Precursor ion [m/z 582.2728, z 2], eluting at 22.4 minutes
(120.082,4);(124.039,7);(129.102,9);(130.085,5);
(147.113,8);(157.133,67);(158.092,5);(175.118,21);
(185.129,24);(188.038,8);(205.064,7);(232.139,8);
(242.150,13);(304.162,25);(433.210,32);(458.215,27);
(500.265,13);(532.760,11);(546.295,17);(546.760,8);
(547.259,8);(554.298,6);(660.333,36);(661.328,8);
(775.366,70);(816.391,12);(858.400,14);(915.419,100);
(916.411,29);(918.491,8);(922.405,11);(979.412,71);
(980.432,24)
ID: ALGM(ox)DNIEER - near certain
Formula: C46H78N14O19S
Explained intensity: 74%
Neutral mass: 1162.531 Da
Stretches of unproven order: none
Fragment assignments: 157.133 a2, 158.092 y1-NH3, 175.118 y1, 185.129 b2, 205.064 internal GM(ox), 242.150 b3, 304.162 y2, 433.210 y3, 546.295 y4, 546.760 y9++, 547.259 y9++ isotope, 660.333 y5, 775.366 y6, 858.400 y7-CH4SO, 915.419 y8-CH4SO, 922.405 y7, 979.412 y8

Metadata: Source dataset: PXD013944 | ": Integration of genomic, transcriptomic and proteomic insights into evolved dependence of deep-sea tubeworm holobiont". Proteins were proteolysed with trypsin. The mass spectrometer was LTQ Orbitrap.